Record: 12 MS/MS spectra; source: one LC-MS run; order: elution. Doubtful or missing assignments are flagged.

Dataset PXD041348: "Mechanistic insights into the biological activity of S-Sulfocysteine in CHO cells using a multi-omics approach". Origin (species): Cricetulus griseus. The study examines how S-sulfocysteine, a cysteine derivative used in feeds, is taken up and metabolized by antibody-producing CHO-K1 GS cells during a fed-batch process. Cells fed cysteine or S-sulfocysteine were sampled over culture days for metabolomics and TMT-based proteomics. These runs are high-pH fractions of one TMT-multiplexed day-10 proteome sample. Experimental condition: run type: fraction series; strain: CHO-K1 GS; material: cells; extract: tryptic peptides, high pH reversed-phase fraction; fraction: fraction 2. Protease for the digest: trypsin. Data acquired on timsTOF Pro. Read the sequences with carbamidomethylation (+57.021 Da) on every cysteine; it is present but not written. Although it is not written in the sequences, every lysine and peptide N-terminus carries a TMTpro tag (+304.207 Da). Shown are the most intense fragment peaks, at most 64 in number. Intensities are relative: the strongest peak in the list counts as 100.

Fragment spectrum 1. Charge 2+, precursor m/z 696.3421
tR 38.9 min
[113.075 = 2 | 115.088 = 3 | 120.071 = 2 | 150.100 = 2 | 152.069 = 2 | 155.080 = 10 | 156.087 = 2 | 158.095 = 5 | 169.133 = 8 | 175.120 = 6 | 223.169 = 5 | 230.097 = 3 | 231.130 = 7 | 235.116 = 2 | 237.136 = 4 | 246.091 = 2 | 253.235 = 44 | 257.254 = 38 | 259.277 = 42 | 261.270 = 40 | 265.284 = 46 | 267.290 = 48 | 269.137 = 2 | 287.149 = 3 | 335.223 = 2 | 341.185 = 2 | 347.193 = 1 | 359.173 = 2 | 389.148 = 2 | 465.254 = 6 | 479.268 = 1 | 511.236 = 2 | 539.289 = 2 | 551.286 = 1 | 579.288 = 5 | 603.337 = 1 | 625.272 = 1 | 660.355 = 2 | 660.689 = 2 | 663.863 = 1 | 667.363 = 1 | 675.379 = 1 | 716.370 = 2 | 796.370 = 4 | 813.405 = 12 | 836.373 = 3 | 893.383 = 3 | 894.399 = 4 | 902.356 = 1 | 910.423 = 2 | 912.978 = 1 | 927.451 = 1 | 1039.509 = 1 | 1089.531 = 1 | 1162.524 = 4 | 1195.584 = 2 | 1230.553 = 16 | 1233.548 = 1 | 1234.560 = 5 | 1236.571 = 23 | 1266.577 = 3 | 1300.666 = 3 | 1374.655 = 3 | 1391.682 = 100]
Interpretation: CNPCGPVQR 85%; alternatively another sequence or form 15%
Molecular formula: C50[13C]7H95N17[15N]2O17S2; Explained intensity: 27%; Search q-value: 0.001; Precursor neutral mass: 1390.670 Da
Fragment assignments:
* 158.095 = y1-NH3
* 175.120 = y1
* 465.254 = b1
* 539.289 = y5-NH3
* 551.286 = a2
* 579.288 = b2
* 796.370 = y7-NH3
* 813.405 = y7
* 836.373 = b4
* 893.383 = b5
* 910.423 = y8-NH3
* 927.451 = y8
* 1089.531 = b7
* 1391.682 = parent

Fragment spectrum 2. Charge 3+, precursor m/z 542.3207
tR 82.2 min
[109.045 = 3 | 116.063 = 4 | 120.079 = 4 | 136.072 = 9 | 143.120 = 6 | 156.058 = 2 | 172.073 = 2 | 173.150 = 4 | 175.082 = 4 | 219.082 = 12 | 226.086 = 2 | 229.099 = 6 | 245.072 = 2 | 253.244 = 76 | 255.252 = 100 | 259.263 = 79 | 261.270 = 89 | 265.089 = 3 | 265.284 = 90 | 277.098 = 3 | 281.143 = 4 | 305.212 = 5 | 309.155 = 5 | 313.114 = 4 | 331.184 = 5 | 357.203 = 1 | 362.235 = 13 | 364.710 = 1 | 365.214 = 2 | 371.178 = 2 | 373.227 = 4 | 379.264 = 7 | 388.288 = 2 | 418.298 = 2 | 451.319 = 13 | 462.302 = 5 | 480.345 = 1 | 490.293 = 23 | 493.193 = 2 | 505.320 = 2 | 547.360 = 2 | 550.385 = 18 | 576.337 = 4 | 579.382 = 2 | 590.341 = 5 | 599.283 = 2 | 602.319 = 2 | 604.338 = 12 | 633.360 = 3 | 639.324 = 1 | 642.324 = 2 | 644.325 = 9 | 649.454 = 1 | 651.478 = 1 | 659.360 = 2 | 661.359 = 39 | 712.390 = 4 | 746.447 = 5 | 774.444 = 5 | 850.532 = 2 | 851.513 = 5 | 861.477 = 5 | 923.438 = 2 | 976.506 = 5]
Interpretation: GQNGISDVVK 99%
Molecular formula: C58[13C]14H123N15[15N]4O22; Explained intensity: 23%; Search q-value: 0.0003; Precursor neutral mass: 1623.940 Da
Fragment assignments:
* 305.212 = tag ion
* 362.235 = b1
* 451.319 = y1
* 462.302 = a2
* 490.293 = b2
* 550.385 = y2
* 576.337 = a3
* 604.338 = b3
* 633.360 = a4
* 644.325 = b4-NH3
* 649.454 = y3
* 661.359 = b4
* 746.447 = a5
* 774.444 = b5
* 851.513 = y5
* 861.477 = b6
* 976.506 = b7

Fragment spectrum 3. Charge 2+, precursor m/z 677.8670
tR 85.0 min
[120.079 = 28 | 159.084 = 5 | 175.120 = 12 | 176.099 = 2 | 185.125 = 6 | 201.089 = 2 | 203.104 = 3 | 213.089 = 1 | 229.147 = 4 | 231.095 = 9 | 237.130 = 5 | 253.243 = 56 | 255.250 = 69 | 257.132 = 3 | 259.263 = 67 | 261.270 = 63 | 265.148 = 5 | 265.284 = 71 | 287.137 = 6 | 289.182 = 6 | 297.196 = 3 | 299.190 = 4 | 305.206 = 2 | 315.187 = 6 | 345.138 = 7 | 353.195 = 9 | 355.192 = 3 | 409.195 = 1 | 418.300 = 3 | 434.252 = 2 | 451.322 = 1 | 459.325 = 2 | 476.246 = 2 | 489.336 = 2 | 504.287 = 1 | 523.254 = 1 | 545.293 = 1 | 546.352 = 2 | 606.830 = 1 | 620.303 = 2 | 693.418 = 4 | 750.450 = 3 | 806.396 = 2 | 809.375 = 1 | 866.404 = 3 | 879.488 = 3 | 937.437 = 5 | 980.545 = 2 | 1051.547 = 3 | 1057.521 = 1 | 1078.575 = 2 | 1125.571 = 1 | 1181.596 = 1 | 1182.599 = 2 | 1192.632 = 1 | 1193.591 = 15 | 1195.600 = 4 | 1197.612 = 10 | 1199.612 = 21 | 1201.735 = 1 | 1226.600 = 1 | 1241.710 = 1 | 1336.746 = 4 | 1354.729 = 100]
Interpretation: LAGFGETAER 90%
Molecular formula: C53[13C]7H96N14[15N]2O19; Explained intensity: 26%; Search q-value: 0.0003; Precursor neutral mass: 1353.719 Da
Fragment assignments:
* 120.079 = F immonium
* 175.120 = y1
* 287.137 = y2-NH3
* 418.300 = b1
* 476.246 = y4
* 489.336 = b2
* 546.352 = b3
* 693.418 = b4
* 750.450 = b5
* 809.375 = y7
* 866.404 = y8
* 879.488 = b6
* 937.437 = y9
* 980.545 = b7
* 1354.729 = parent

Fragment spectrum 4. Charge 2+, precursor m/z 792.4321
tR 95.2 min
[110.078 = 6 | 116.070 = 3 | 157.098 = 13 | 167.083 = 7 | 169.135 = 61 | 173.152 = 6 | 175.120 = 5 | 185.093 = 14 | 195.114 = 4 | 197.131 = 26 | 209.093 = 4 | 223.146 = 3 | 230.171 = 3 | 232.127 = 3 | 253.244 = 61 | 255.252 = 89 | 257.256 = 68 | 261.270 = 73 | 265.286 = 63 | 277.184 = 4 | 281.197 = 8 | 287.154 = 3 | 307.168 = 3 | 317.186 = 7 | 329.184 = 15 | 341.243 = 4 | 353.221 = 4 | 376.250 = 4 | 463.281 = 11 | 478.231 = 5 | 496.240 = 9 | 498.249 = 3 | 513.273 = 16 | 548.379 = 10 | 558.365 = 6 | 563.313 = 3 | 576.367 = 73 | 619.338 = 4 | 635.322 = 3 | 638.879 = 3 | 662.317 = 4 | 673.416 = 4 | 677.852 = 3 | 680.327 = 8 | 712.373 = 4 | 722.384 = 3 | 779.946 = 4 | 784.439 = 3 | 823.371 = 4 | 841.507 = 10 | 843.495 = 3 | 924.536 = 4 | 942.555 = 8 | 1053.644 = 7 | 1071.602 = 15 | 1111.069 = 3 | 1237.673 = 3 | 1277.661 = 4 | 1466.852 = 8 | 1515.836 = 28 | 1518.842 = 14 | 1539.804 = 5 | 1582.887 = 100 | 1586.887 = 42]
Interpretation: ASLPPATEPSPVN 99%
Molecular formula: C64[13C]7H115N15[15N]2O23; Explained intensity: 19%; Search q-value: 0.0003; Precursor neutral mass: 1582.850 Da
Fragment assignments:
* 232.127 = y2
* 329.184 = y3
* 376.250 = b1
* 463.281 = b2
* 496.240 = y5-NH3
* 513.273 = y5
* 548.379 = a3
* 558.365 = b3-H2O
* 576.367 = b3
* 673.416 = b4
* 841.507 = b6
* 924.536 = b7-H2O
* 942.555 = b7
* 1071.602 = b8
* 1237.673 = b10-H2O

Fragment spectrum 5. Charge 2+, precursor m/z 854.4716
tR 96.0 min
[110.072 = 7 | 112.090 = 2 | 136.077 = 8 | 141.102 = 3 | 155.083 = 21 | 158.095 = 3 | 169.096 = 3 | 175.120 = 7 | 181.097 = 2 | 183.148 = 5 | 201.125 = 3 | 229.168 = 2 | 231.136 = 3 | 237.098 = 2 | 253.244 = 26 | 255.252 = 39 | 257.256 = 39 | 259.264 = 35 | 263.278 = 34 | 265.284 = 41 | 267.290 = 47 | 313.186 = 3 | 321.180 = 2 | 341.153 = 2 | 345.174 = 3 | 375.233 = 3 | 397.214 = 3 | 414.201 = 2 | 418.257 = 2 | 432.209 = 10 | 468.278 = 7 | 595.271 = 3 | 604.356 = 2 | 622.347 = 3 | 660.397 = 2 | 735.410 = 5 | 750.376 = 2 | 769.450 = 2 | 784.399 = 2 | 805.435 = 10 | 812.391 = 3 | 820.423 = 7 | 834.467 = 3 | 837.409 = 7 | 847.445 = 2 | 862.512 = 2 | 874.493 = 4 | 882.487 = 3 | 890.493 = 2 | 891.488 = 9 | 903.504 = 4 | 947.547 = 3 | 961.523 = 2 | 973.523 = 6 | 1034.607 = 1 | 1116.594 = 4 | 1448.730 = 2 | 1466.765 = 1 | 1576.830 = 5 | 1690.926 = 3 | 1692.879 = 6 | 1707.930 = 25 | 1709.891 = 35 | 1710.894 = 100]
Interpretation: unidentified
Precursor neutral mass: 1706.929 Da

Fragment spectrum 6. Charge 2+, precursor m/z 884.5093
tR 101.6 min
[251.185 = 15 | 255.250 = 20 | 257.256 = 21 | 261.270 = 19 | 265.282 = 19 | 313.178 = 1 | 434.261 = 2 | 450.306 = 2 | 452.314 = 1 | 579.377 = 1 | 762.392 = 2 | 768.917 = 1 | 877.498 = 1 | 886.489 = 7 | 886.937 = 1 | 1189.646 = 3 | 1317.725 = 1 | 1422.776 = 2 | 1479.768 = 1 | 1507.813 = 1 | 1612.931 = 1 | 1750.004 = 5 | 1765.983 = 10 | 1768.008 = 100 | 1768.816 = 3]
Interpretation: NDDLTNVIQK 45%; alternatively another sequence or form 55%
Precursor neutral mass: 1767.004 Da
Fragment assignments:
* 579.377 = y2
* 762.392 = b4
* 1189.646 = b8
* 1768.008 = parent

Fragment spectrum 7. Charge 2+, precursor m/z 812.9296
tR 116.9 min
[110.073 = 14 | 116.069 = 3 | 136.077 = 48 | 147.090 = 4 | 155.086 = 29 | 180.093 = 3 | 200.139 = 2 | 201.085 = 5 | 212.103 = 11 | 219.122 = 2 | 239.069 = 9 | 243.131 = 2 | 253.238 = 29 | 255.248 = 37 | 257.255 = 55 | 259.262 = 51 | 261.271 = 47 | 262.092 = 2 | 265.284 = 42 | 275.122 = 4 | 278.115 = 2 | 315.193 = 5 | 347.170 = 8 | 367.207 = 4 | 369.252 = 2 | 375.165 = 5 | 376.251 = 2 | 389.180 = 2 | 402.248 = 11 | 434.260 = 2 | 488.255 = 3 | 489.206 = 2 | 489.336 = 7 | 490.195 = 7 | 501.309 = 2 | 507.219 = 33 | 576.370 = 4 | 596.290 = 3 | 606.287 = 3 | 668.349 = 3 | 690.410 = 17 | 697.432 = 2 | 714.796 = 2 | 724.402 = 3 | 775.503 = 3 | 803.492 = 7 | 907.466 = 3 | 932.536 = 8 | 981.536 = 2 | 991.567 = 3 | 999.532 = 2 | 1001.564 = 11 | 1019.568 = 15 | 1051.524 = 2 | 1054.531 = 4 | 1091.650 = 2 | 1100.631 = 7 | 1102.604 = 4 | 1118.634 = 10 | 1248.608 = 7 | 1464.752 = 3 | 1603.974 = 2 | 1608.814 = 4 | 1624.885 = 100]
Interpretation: ALSNLESVPGGYN 99%
Molecular formula: C65[13C]7H114N16[15N]2O24; Explained intensity: 28%; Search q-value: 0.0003; Precursor neutral mass: 1623.845 Da
Fragment assignments:
* 136.077 = Y immonium
* 212.103 = int(PGG)
* 278.115 = y2-H2O
* 375.165 = int(PGGY)
* 376.251 = b1
* 489.336 = b2
* 490.195 = y5-NH3
* 507.219 = y5
* 576.370 = b3
* 606.287 = y6
* 690.410 = b4
* 775.503 = a5
* 803.492 = b5
* 932.536 = b6
* 991.567 = a7
* 1001.564 = b7-H2O
* 1019.568 = b7
* 1100.631 = b8-H2O
* 1118.634 = b8

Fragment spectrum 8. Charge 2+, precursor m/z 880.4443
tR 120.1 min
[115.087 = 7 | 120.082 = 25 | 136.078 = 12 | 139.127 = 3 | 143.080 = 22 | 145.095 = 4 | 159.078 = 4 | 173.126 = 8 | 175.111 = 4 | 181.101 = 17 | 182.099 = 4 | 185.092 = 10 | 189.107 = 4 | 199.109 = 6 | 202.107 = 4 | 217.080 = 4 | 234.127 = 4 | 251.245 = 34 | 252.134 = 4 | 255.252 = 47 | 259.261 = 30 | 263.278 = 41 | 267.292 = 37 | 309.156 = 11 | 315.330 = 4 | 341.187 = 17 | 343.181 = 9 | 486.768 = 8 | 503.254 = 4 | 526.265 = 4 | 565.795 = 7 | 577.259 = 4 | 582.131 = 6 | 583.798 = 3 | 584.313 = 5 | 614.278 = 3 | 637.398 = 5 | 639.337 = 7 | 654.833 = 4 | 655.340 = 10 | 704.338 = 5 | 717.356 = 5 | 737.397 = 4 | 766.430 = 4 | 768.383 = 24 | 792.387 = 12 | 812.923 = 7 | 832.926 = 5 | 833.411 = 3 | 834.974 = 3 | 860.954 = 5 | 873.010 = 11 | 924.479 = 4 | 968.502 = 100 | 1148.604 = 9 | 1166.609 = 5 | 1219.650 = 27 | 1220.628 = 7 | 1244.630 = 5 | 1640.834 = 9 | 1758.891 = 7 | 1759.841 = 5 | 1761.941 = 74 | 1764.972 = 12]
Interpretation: NGYELSPTAAANFT 50%; alternatively another sequence or form 50%
Precursor neutral mass: 1758.874 Da
Fragment assignments:
* 120.082 = F immonium
* 136.078 = Y immonium
* 526.265 = int(PTAAAN)
* 577.259 = y6-NH3
* 639.337 = b3
* 768.383 = b4
* 792.387 = y8
* 968.502 = b6
* 1148.604 = b8-H2O
* 1166.609 = b8
* 1219.650 = b9-H2O
* 1220.628 = b9-NH3
* 1640.834 = b13

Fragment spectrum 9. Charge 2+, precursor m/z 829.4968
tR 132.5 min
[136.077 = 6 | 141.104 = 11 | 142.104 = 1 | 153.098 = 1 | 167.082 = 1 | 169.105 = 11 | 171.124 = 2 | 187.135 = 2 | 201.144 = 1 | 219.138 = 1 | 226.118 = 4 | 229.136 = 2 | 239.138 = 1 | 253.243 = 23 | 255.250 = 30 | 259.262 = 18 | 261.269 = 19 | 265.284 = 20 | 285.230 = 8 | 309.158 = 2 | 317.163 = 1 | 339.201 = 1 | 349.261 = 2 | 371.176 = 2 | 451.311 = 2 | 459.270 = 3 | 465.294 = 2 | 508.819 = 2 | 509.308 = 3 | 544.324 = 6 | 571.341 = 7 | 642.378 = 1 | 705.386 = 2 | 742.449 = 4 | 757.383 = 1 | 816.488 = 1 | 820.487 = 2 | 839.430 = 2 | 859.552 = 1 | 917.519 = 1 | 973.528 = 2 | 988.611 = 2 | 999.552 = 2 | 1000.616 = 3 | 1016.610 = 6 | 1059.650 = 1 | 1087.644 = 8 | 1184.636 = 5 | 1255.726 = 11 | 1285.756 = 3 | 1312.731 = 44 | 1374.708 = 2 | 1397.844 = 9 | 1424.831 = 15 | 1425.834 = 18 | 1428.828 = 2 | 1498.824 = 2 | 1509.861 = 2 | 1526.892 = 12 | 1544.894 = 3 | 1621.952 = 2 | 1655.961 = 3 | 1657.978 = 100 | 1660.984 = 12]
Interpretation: REDLVVAPAGITL 99%
Molecular formula: C68[13C]7H129N17[15N]2O22; Explained intensity: 49%; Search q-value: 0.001; Precursor neutral mass: 1656.979 Da
Fragment assignments:
* 226.118 = int(PAG)
* 339.201 = int(VAPA)
* 544.324 = b7^2+
* 571.341 = y6
* 642.378 = y7
* 705.386 = b3
* 820.487 = parent-H2O^2+
* 988.611 = a6
* 1016.610 = b6
* 1059.650 = a7
* 1087.644 = b7
* 1255.726 = b9
* 1312.731 = b10
* 1397.844 = a11
* 1425.834 = b11
* 1509.861 = b12-NH3
* 1526.892 = b12
* 1657.978 = parent

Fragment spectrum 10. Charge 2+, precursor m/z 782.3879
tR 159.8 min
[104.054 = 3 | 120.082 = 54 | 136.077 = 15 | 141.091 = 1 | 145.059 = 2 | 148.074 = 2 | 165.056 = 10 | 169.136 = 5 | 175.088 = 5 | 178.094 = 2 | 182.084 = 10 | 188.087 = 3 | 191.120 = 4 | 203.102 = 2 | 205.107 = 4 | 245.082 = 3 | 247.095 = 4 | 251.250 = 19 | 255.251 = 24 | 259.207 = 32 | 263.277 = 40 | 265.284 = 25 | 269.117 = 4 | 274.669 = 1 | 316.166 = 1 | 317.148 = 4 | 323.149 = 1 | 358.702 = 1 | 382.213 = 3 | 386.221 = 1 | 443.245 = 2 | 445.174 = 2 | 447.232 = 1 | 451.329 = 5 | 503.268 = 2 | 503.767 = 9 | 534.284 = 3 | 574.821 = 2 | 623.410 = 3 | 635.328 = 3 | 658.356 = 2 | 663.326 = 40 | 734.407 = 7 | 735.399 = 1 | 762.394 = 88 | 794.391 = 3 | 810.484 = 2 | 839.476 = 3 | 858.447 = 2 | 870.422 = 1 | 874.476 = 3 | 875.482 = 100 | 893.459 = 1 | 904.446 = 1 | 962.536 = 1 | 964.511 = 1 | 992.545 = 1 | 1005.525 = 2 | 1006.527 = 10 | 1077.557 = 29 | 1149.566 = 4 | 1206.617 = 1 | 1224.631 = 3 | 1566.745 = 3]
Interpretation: DNEVLMAFASY 99%
Molecular formula: C64[13C]7H107N13[15N]2O22S; Explained intensity: 59%; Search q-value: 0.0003; Precursor neutral mass: 1562.761 Da
Fragment assignments:
* 104.054 = M immonium
* 120.082 = F immonium
* 136.077 = Y immonium
* 182.084 = y1
* 269.117 = y2
* 534.284 = b2
* 635.328 = a3
* 663.326 = b3
* 734.407 = a4
* 762.394 = b4
* 858.447 = b5-NH3
* 875.482 = b5
* 1006.527 = b6
* 1077.557 = b7
* 1206.617 = b8-H2O
* 1224.631 = b8

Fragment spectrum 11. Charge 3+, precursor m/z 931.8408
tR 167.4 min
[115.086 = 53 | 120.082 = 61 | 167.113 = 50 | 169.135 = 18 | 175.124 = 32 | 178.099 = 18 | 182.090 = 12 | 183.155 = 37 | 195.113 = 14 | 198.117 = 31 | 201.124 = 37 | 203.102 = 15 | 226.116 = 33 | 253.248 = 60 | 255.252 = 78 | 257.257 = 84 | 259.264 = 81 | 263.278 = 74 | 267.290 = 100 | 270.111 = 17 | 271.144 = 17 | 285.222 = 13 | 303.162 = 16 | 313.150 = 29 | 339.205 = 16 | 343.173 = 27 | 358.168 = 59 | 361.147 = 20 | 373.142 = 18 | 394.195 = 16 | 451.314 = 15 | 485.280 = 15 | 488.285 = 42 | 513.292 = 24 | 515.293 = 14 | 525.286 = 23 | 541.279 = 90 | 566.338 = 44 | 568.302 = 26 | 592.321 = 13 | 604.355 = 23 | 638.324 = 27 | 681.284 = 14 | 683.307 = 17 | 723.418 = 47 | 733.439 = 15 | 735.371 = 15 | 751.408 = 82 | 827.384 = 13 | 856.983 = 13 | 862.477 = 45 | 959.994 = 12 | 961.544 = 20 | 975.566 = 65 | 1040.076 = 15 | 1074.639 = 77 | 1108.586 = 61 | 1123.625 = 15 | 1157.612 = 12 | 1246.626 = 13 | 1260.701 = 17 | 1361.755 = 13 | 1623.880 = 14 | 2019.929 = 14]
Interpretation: VLSEEIVGETNPLPPQAFPIPQN 90%
Molecular formula: C121[13C]7H202N28[15N]2O39; Explained intensity: 28%; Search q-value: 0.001; Precursor neutral mass: 2792.501 Da
Fragment assignments:
* 120.082 = F immonium
* 313.150 = int(TNP)
* 358.168 = y3
* 541.279 = int(PPQAF)
* 568.302 = y5
* 638.324 = int(PPQAFP)
* 733.439 = b4
* 862.477 = b5
* 975.566 = b6
* 1074.639 = b7
* 1108.586 = y10
* 1260.701 = b9
* 1361.755 = b10

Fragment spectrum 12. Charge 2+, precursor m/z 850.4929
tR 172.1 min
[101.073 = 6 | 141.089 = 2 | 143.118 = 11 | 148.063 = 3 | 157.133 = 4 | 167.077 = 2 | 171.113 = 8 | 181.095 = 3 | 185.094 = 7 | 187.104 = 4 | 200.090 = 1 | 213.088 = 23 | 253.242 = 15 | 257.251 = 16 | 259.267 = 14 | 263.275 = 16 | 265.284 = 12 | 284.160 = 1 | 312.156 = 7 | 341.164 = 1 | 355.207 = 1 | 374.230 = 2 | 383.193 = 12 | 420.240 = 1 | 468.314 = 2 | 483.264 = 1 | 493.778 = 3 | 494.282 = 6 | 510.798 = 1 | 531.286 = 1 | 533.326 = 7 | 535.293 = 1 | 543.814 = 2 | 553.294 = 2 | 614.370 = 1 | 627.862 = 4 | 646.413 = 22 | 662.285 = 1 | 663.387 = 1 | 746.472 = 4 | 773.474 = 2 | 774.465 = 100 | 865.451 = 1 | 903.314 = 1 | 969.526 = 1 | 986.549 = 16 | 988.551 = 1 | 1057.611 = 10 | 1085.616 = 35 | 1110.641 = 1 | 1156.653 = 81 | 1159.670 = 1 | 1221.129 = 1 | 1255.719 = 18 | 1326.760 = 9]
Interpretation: DLLQPDVAVALLE 99%
Molecular formula: C71[13C]7H131N15[15N]2O24; Explained intensity: 72%; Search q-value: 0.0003; Precursor neutral mass: 1698.971 Da
Fragment assignments:
* 143.118 = int(VA-CO)
* 148.063 = y1
* 171.113 = int(VA)
* 185.094 = int(PD-CO)
* 213.088 = int(PD)
* 312.156 = int(PDV)
* 374.230 = y3
* 383.193 = int(PDVA)
* 420.240 = b1
* 533.326 = b2
* 646.413 = b3
* 746.472 = a4
* 774.465 = b4
* 969.526 = b6-NH3
* 986.549 = b6
* 1085.616 = b7
* 1156.653 = b8
* 1255.719 = b9
* 1326.760 = b10